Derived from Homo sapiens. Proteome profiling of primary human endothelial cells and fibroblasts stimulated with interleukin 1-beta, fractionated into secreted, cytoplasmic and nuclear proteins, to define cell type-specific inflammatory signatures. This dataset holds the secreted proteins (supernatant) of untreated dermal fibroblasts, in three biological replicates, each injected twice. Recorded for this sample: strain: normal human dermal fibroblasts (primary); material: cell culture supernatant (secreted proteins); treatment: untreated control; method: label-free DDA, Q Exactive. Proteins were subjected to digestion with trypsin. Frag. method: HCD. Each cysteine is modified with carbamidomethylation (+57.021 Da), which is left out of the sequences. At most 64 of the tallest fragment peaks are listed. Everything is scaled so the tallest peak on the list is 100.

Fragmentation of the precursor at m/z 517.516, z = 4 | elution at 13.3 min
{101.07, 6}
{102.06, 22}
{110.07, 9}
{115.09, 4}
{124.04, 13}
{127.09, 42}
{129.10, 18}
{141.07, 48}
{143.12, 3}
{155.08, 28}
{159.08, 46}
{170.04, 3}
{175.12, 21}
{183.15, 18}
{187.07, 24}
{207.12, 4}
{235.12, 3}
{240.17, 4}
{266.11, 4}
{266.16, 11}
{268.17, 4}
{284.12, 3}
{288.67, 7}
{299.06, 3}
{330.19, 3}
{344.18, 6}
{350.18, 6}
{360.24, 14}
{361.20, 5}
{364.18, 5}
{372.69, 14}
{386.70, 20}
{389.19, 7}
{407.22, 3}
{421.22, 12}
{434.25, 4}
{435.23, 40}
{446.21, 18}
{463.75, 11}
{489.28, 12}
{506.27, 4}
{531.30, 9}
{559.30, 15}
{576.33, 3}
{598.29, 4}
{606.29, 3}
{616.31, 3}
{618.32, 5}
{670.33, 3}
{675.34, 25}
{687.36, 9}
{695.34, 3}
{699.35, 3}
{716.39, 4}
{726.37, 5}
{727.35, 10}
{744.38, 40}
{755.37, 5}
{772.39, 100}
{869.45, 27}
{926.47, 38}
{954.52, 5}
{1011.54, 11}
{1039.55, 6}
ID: GEPGPHGIQGPIGPPGEEGKR at M+1
Est. probability: 0.90
Alternative assignments: none
Matched intensity: 66%
Protein: Collagen alpha-2(V) chain (COL5A2, P05997)
Residues: 483-503
Species: Homo sapiens
Neutral mass: 2066.035 Da (M+1 peak)
Order not shown by the fragments: G1-E2, G4-P11, G19-K20
Annotation:
101.07	Imm-Q
102.06	Imm-E
110.07	Imm-H
127.09	PG-CO internal
155.08	PG internal
159.08	a2
175.12	y1
187.07	b2
207.12	PH-CO internal
235.12	PH internal
266.11	b3-H2O
268.17	GPI internal
284.12	b3
360.24	y3
364.18	b8-H2O^2+
386.70	y7^2+
389.19	PGPH internal
435.23	y8^2+
446.21	PGPHG internal
489.28	y4
559.30	PGPHGI internal
598.29	PGEEGK internal
618.32	y5
675.34	y6
687.36	b15-H2O^2+
727.35	b8-H2O
755.37	y7-NH3
772.39	y7
869.45	y8
926.47	y9
1039.55	y10